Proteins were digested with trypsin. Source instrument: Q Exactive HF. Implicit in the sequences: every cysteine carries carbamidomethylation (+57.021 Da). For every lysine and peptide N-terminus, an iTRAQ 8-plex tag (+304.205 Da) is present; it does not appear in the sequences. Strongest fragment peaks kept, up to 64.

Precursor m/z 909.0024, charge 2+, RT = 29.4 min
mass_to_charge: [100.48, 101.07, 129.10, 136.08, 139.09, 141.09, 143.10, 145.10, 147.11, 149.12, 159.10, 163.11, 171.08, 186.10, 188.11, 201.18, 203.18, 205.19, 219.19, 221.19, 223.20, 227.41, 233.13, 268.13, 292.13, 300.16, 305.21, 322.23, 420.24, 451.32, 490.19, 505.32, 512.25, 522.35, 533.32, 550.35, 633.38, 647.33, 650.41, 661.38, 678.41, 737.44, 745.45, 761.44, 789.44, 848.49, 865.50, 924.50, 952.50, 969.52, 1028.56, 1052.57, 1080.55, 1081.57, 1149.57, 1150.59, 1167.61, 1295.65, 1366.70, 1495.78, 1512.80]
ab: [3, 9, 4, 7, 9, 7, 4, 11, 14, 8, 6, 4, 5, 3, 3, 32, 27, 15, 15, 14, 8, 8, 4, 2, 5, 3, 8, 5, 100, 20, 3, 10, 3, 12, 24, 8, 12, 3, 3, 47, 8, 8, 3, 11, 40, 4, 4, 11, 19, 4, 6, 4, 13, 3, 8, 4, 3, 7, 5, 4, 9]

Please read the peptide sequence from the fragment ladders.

The precursor at m/z 909.0024 with charge 2+ has a neutral mass of 1815.990 Da.

The y series goes from the C-terminus, and its starting value is water plus a proton (19.018):
y1 451.32: +432.30 = K(+304.21)
y2 522.35: +71.03 = A
y3 650.41: +128.06 = Q
y4 737.44: +87.03 = S
y5 865.50: +128.06 = Q
y6 1028.56: +163.06 = Y
Last y -> MH+ (whole peptide): 788.44 = a gap, left open

Beginning at a proton (1.007), read the b ions from the N-terminus:
b1 420.24: +419.23 = D with the terminal +304.21
b2 533.32: +113.08 = L/I
b3 661.38: +128.06 = Q
b4 789.44: +128.06 = Q
b5 952.50: +163.06 = Y
b6 1080.55: +128.05 = Q
b8 1295.65: +215.10 = maybe N + T, or Q + S; order not shown
What remains between the final b ion and the whole peptide (MH+, less water)? 503.34 = maybe A + K(+304.21); order not shown

Peptide matched to the spectrum: DLQQYQSQAK, computed mass 1815.994 Da. Caveat: nothing in these steps tells L from I.

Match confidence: near certain, 99%
Peak assignments: 101.07: immonium Q, 136.08: immonium Y, 292.13: int(QY), 305.21: whole tag, 420.24: b1+, 451.32: y1+, 505.32: a2+, 522.35: y2+, 533.32: b2+, 633.38: a3+, 650.41: y3+, 661.38: b3+, 737.44: y4+, 761.44: a4+, 789.44: b4+, 865.50: y5+, 924.50: a5+, 952.50: b5+, 1028.56: y6+, 1080.55: b6+, 1149.57: b7-H2O+, 1295.65: b8+